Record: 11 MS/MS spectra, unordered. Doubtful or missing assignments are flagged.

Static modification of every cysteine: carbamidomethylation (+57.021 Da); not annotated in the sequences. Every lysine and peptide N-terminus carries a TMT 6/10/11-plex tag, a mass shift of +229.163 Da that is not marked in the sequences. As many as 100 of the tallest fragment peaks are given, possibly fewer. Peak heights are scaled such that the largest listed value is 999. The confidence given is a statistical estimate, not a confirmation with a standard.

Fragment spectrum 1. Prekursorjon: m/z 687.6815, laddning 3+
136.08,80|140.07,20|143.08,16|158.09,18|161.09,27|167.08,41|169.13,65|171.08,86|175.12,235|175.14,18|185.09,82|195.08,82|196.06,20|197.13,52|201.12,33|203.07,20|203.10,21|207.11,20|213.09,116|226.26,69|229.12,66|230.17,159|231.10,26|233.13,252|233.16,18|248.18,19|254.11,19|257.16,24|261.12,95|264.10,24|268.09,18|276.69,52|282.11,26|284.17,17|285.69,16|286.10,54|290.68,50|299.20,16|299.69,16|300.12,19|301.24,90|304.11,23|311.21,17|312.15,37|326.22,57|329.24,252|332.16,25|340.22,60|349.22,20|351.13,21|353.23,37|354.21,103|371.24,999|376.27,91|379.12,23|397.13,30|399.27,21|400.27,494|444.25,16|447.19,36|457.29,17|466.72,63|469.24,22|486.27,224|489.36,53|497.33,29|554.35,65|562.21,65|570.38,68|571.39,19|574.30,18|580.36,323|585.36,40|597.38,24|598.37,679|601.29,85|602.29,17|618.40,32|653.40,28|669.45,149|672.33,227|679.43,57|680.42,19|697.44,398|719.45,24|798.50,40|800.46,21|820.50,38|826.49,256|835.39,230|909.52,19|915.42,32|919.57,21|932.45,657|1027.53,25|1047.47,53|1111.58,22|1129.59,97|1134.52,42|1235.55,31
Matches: {"VAPTVETSDPYADDPVR": "99%"}
Modifications: only the fixed ones
Formula: C87[13C]4H142N21[15N]O32
Source protein: Sulfite oxidase, mitochondrial (SUOX, P51687)
Location: 166-182
Neutral mass: 2060.023 Da
Peak assignments: y1 at 175.12; y3 at 371.24; y4 at 486.27; y5 at 601.29; y6 at 672.33; y7 at 835.39; y8 at 932.45; y8(2+) at 466.72; y9 at 1047.47; y11 at 1235.55; b1 at 329.24; b2 at 400.27; b3 at 497.33; b4 at 598.37; b5 at 697.44; b6 at 826.49; b9 at 1129.59; y1-NH3 at 158.09; y2-NH3 at 257.16; y3-H2O at 353.23; y3-NH3 at 354.21; y4-NH3 at 469.24; y8-NH3 at 915.42; b4-H2O at 580.36; b5-H2O at 679.43; b7-H2O at 909.52; b9-H2O at 1111.58; a1 at 301.24; a4 at 570.38; a5 at 669.45; a6 at 798.50; int PV-CO at 169.13; int DP-CO at 185.09; int PV at 197.13; int TV at 201.12; int SD at 203.07; int ET-CO at 203.10; int DP at 213.09; int VE at 229.12; int ET at 231.10; int PY-CO at 233.13; int PY at 261.12; int SDP-H2O at 282.11; int TSD-H2O at 286.10; int SDP at 300.12; int TSD at 304.11; int DPV at 312.15; int PYA at 332.16; int DPYA at 447.19; int PYADD at 562.21; imm(Y) at 136.08; intact tag at 230.17

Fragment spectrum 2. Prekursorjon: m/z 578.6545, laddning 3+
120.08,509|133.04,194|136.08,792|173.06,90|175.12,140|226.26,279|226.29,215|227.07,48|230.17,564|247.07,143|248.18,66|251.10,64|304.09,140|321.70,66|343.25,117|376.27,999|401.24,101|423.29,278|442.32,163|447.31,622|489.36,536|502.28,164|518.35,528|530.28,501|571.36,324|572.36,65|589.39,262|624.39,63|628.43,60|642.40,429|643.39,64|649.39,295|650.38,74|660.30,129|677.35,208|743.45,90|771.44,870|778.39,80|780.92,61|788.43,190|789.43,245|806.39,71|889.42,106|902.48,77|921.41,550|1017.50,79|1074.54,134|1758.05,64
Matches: {"LVEAEMDGAAAAK": "99%"}
Modifications: only the fixed ones
Formula: C69[13C]8H130N16[15N]2O24S
Source protein: Outer dense fiber protein 2 (ODF2, Q5BJF6)
Location: 211-223
Neutral mass: 1732.942 Da
Peak assignments: y1 at 376.27; y2 at 447.31; y3 at 518.35; y4 at 589.39; b1 at 343.25; b2 at 442.32; b3 at 571.36; b4 at 642.40; b5 at 771.44; b6 at 902.48; b7 at 1017.50; b8 at 1074.54; y4-NH3 at 572.36; y5-NH3 at 643.39; b4-H2O at 624.39; a5 at 743.45; int DG at 173.06; int MD at 247.07; int MDG at 304.09; intact tag at 230.17

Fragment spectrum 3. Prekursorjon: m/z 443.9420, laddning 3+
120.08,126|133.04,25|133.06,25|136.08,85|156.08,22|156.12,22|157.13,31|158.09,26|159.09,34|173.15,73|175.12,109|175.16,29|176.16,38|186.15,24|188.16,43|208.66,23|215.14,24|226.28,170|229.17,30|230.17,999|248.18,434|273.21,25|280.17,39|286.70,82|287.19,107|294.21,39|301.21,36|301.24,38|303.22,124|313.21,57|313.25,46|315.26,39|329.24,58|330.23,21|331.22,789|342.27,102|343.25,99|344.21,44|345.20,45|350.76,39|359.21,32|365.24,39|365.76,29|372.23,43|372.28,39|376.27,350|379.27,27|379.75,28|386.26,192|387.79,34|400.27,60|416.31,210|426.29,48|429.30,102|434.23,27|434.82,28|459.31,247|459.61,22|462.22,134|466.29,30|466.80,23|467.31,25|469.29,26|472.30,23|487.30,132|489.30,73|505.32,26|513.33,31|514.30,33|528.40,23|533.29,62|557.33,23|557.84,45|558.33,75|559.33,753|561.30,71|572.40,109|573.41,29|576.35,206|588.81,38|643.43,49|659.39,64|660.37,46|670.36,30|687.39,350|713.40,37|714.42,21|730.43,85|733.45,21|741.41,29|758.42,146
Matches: {"TENLAPVK": "80%", "another sequence or form": "20%"}
Neutral mass: 1328.804 Da
Peak assignments: y1 at 376.27; y3 at 572.40; y3(2+) at 286.70; y4 at 643.43; b1 at 331.22; b4 at 687.39; b5 at 758.42; b4-NH3 at 670.36; b5-NH3 at 741.41; a1 at 303.22; a4 at 659.39; a5 at 730.43; intact tag at 230.17

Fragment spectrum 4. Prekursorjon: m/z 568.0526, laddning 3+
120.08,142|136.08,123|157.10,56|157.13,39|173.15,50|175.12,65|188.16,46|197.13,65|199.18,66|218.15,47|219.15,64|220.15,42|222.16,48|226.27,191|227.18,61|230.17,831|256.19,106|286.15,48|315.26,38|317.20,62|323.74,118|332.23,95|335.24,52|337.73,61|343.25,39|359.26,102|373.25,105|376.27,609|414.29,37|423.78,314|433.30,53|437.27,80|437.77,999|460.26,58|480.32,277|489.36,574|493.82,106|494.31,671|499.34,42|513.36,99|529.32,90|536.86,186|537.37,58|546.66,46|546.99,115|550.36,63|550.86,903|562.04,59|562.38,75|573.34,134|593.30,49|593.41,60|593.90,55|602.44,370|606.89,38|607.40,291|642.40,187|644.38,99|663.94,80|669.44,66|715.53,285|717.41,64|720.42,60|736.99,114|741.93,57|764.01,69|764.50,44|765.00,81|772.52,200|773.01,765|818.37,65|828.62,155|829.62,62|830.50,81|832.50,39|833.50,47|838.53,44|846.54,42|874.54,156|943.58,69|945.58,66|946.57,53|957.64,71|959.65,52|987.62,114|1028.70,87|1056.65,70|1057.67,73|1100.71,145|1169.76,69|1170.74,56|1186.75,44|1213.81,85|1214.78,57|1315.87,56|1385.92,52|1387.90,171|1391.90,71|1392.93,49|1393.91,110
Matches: {"SKAELLLLK": "99%"}
Modifications: only the fixed ones
Formula: C71[13C]12H147N14[15N]3O19
Source protein: General transcription factor 3C polypeptide 2 (GTF3C2, Q8WUA4)
Location: 147-155
Neutral mass: 1701.136 Da
Peak assignments: y1 at 376.27; y2 at 489.36; y3 at 602.44; y4 at 715.53; y5 at 828.62; y6 at 957.64; y7 at 1028.70; b1 at 317.20; b2(2+) at 337.73; b3(2+) at 373.25; b4 at 874.54; b4(2+) at 437.77; b5 at 987.62; b5(2+) at 494.31; b6 at 1100.71; b6(2+) at 550.86; b7(2+) at 607.40; b8(2+) at 663.94; parent-H2O(3+) at 562.04; parent-NH3(3+) at 562.38; int LL-CO at 199.18; int LL at 227.18; intact tag at 230.17

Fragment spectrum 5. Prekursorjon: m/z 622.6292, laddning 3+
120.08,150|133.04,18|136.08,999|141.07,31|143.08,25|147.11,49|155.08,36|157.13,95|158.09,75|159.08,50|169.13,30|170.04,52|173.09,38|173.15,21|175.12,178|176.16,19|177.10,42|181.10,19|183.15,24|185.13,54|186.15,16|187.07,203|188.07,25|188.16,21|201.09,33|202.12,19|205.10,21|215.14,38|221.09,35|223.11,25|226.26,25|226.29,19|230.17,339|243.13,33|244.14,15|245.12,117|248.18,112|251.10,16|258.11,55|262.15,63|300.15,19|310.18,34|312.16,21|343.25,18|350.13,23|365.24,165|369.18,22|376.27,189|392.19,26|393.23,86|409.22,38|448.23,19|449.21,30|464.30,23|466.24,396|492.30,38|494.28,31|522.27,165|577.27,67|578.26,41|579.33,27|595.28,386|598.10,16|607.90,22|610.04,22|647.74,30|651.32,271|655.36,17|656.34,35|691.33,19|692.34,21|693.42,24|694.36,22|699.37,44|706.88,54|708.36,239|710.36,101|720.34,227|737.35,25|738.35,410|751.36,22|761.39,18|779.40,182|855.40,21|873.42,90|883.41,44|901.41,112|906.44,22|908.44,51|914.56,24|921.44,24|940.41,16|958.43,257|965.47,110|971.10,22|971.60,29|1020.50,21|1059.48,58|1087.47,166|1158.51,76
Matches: {"YEESYGEALEGFSR": "99%"}
Modifications: only the fixed ones
Formula: C80[13C]4H121N18[15N]O29
Source protein: Tetratricopeptide repeat protein 5 (TTC5, Q8N0Z6)
Location: 236-249
Neutral mass: 1864.866 Da
Peak assignments: y1 at 175.12; y2 at 262.15; y3 at 409.22; y4 at 466.24; y5 at 595.28; y6 at 708.36; y7 at 779.40; y8 at 908.44; y9 at 965.47; b1 at 393.23; b2 at 522.27; b3 at 651.32; b4 at 738.35; b5 at 901.41; b6 at 958.43; b7 at 1087.47; b8 at 1158.51; y1-NH3 at 158.09; y2-H2O at 244.14; y2-NH3 at 245.12; y3-NH3 at 392.19; y4-H2O at 448.23; y4-NH3 at 449.21; y5-H2O at 577.27; y5-NH3 at 578.26; y6-NH3 at 691.33; y7-H2O at 761.39; b4-H2O at 720.34; b5-H2O at 883.41; a1 at 365.24; a2 at 494.28; a4 at 710.36; a5 at 873.42; a7 at 1059.48; int AL-CO at 157.13; int GE-CO at 159.08; int EA-CO at 173.09; int GF-CO at 177.10; int AL at 185.13; int GE at 187.07; int EA at 201.09; int GF at 205.10; int LE-CO at 215.14; int YG at 221.09; int SY-CO at 223.11; int LE at 243.13; int SY at 251.10; int GEA at 258.11; int LEG at 300.15; int YGE at 350.13; imm(F) at 120.08; imm(Y) at 136.08; intact tag at 230.17; int GE+i at 188.07

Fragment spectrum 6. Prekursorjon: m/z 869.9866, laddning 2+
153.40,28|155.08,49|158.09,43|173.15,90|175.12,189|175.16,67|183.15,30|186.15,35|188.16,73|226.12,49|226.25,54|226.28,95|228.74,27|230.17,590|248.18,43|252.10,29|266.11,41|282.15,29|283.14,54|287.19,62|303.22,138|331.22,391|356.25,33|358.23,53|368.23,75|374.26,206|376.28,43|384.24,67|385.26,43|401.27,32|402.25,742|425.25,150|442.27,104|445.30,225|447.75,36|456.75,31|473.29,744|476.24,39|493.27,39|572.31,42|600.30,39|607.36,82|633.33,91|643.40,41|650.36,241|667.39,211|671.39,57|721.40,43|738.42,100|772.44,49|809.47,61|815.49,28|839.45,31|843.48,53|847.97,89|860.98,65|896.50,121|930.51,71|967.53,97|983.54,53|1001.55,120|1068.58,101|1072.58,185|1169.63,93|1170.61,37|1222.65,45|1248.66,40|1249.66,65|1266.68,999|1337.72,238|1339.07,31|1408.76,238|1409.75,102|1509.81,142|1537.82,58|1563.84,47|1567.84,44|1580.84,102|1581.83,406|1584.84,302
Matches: {"TAAPTTASAAPQGPLR": "99%"}
Modifications: only the fixed ones
Formula: C72[13C]4H128N21[15N]O24
Source protein: E1A-binding protein p400 (EP400, Q96L91)
Location: 1488-1503
Neutral mass: 1737.959 Da
Peak assignments: y1 at 175.12; y3 at 385.26; y4 at 442.27; y6 at 667.39; y7 at 738.42; y8 at 809.47; y9 at 896.50; y10 at 967.53; y11 at 1068.58; y13 at 1266.68; y14 at 1337.72; y15 at 1408.76; b1 at 331.22; b2 at 402.25; b3 at 473.29; b5 at 671.39; b6 at 772.44; b7 at 843.48; b8 at 930.51; b9 at 1001.55; b10 at 1072.58; b11 at 1169.63; y1-NH3 at 158.09; y3-NH3 at 368.23; y4-NH3 at 425.25; y6-NH3 at 650.36; y7-NH3 at 721.40; y13-H2O at 1248.66; y13-NH3 at 1249.66; b2-H2O at 384.24; b9-H2O at 983.54; a1 at 303.22; a2 at 374.26; a3 at 445.30; a5 at 643.40; a7 at 815.49; parent-H2O(2+) at 860.98; int GP at 155.08; int PQ at 226.12; int PQG at 283.14; intact tag at 230.17

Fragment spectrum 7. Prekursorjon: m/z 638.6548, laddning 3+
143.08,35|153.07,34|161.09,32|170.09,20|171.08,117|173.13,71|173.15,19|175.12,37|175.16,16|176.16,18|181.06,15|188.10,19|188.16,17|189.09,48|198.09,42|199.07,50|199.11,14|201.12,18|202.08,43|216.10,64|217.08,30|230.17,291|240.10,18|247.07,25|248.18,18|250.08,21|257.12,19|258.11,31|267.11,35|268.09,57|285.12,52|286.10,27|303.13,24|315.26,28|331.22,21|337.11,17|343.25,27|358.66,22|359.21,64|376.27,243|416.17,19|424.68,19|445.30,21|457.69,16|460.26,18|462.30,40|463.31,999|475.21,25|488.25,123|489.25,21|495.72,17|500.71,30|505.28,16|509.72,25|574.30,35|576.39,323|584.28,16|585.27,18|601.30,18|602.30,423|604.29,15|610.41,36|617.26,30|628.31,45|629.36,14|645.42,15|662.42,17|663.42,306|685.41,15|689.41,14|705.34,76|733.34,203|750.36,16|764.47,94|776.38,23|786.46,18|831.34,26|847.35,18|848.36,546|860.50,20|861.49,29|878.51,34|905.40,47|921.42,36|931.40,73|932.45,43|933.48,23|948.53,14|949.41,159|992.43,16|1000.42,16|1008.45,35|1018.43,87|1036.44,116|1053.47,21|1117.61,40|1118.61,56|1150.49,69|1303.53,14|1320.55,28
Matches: {"EENMDTSNTSISK": "99%"}
Modifications: only the fixed ones
Formula: C72[13C]8H134N18[15N]2O31S
Source protein: La-related protein 7 (LARP7, Q4G0J3)
Location: 238-250
Neutral mass: 1912.943 Da
Peak assignments: y1 at 376.27; y2 at 463.31; y3 at 576.39; y4 at 663.42; y5 at 764.47; y6 at 878.51; b1 at 359.21; b2 at 488.25; b3 at 602.30; b4 at 733.34; b5 at 848.36; b6 at 949.41; b7 at 1036.44; b8 at 1150.49; y2-H2O at 445.30; y6-H2O at 860.50; y6-NH3 at 861.49; y11-NH3(2+) at 705.34; b3-H2O at 584.28; b3-NH3 at 585.27; b5-NH3 at 831.34; b6-H2O at 931.40; b7-H2O at 1018.43; b10-H2O at 1320.55; a1 at 331.22; a2 at 460.26; a3 at 574.30; a6 at 921.42; a7 at 1008.45; int TS-CO at 161.09; int TS-H2O at 171.08; int SI-CO at 173.13; int NT-CO at 188.10; int TS at 189.09; int NT-H2O at 198.09; int DT-H2O at 199.07; int SI at 201.12; int SN at 202.08; int NT at 216.10; int DT at 217.08; int MD at 247.07; int TSN-H2O at 285.12; int TSN at 303.13; intact tag at 230.17

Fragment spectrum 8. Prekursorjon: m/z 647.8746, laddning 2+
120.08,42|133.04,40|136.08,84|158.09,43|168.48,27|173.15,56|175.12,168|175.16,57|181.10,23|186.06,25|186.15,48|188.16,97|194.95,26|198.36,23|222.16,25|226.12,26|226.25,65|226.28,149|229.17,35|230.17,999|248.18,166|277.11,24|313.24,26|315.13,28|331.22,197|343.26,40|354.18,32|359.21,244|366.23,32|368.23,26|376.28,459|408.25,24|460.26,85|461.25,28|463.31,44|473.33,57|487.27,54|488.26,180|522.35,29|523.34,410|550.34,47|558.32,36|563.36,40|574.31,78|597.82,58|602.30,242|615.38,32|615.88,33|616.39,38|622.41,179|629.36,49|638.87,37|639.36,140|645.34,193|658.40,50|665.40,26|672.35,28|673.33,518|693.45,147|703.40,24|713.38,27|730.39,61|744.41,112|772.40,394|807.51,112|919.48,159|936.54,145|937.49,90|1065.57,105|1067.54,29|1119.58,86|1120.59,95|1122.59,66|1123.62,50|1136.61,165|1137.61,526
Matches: {"EENAVFK": "99%"}
Modifications: only the fixed ones
Formula: C53[13C]8H97N11[15N]2O17
Source protein: DNA endonuclease RBBP8 (RBBP8, Q99708)
Location: 579-585
Neutral mass: 1293.735 Da
Peak assignments: y1 at 376.28; y2 at 523.34; y3 at 622.41; y4 at 693.45; y6 at 936.54; b1 at 359.21; b2 at 488.26; b3 at 602.30; b4 at 673.33; b5 at 772.40; b6 at 919.48; a1 at 331.22; a2 at 460.26; a3 at 574.31; a4 at 645.34; a5 at 744.41; parent-H2O(2+) at 638.87; parent-NH3(2+) at 639.36; int ENA at 315.13; imm(F) at 120.08; intact tag at 230.17

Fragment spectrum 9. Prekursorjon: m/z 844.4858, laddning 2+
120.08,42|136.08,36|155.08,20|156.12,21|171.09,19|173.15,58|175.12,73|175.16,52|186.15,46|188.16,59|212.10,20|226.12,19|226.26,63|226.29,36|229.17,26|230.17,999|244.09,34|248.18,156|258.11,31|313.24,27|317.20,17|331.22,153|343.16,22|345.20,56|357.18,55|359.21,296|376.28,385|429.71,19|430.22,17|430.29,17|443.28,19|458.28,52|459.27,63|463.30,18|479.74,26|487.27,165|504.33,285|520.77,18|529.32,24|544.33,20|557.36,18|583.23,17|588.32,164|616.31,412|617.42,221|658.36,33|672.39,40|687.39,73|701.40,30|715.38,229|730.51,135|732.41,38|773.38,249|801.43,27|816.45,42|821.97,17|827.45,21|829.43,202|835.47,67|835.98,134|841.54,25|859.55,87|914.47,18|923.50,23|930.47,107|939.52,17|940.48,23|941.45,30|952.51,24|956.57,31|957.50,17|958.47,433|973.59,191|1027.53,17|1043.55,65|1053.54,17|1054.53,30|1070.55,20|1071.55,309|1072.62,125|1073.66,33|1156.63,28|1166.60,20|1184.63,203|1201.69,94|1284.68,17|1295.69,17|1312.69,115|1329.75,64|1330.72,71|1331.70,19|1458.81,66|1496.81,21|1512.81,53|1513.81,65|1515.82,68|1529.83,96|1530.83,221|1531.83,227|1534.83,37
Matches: {"EQEVNELLQK": "99%"}
Modifications: only the fixed ones
Formula: C68[13C]8H128N16[15N]2O24
Source protein: Ankycorbin (RAI14, Q9P0K7)
Location: 846-855
Neutral mass: 1686.957 Da
Peak assignments: y1 at 376.28; y2 at 504.33; y3 at 617.42; y4 at 730.51; y5 at 859.55; y6 at 973.59; y8 at 1201.69; y9 at 1329.75; b1 at 359.21; b2 at 487.27; b3 at 616.31; b4 at 715.38; b5 at 829.43; b6 at 958.47; b7 at 1071.55; b8 at 1184.63; b9 at 1312.69; y5-H2O at 841.54; y6-NH3 at 956.57; b7-H2O at 1053.54; b7-NH3 at 1054.53; a1 at 331.22; a2 at 459.27; a3 at 588.32; a5 at 801.43; a6 at 930.47; a7 at 1043.55; parent-H2O(2+) at 835.47; parent-NH3(2+) at 835.98; int NE at 244.09; int QE at 258.11; int EVN at 343.16; int QEV at 357.18; intact tag at 230.17

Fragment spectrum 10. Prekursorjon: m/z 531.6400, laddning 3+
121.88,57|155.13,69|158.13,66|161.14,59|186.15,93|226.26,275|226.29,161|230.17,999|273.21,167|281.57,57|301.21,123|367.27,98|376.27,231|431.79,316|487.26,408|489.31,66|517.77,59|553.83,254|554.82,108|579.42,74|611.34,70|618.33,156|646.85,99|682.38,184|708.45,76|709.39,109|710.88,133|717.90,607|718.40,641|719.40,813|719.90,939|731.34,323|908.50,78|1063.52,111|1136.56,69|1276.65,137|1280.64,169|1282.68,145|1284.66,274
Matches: {"AADEDEKK": "99%"}
Modifications: only the fixed ones
Formula: C60[13C]12H120N13[15N]3O23
Source protein: Cyclic AMP-dependent transcription factor ATF-7 (ATF7, P17544)
Location: 81-88
Neutral mass: 1591.898 Da
Peak assignments: y1 at 376.27; y2(2+) at 367.27; y3(2+) at 431.79; y4(2+) at 489.31; y5(2+) at 553.83; y6(2+) at 611.34; y7(2+) at 646.85; b1 at 301.21; b3 at 487.26; b5 at 731.34; a1 at 273.21; intact tag at 230.17

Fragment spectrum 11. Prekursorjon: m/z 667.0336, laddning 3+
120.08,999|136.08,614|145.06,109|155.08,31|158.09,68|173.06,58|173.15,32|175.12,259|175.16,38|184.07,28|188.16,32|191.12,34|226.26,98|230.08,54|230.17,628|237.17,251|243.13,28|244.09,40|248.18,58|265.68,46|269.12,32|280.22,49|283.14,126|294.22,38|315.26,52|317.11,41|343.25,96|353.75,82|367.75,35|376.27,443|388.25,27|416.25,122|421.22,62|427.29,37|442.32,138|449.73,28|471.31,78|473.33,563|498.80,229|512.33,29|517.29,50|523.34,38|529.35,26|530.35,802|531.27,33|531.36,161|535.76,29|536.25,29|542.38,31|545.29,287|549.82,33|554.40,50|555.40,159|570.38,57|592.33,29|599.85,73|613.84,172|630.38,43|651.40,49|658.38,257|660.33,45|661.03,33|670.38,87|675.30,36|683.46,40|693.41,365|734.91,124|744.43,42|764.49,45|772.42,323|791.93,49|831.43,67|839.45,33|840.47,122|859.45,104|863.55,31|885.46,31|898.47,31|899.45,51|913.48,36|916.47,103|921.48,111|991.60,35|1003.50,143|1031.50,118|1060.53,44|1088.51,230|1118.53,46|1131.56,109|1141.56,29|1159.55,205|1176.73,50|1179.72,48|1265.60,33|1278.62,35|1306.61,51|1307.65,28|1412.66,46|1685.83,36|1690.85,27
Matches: {"KFFDTELENLER": "99%"}
Modifications: only the fixed ones
Formula: C85[13C]8H145N19[15N]2O27
Source protein: Serine/threonine-protein kinase 10 (STK10, O94804)
Location: 607-618
Neutral mass: 1998.079 Da
Peak assignments: y1 at 175.12; y5 at 660.33; y8 at 1003.50; y9 at 1118.53; y10 at 1265.60; y11 at 1412.66; b1(2+) at 294.22; b2(2+) at 367.75; b4(2+) at 498.80; b6(2+) at 613.84; b7(2+) at 670.38; b8(2+) at 734.91; b9(2+) at 791.93; y1-NH3 at 158.09; b3-H2O at 863.55; b10-H2O(2+) at 839.45; parent-H2O(3+) at 661.03; imm(F) at 120.08; intact tag at 230.17

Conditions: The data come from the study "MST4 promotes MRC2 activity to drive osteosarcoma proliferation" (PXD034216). The sample was prepared from Homo sapiens. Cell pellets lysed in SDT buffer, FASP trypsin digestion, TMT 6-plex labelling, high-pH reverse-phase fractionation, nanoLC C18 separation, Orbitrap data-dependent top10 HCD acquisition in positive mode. Protein digestion was performed with trypsin. Instrument used: Orbitrap Fusion. Fragmentation used: HCD.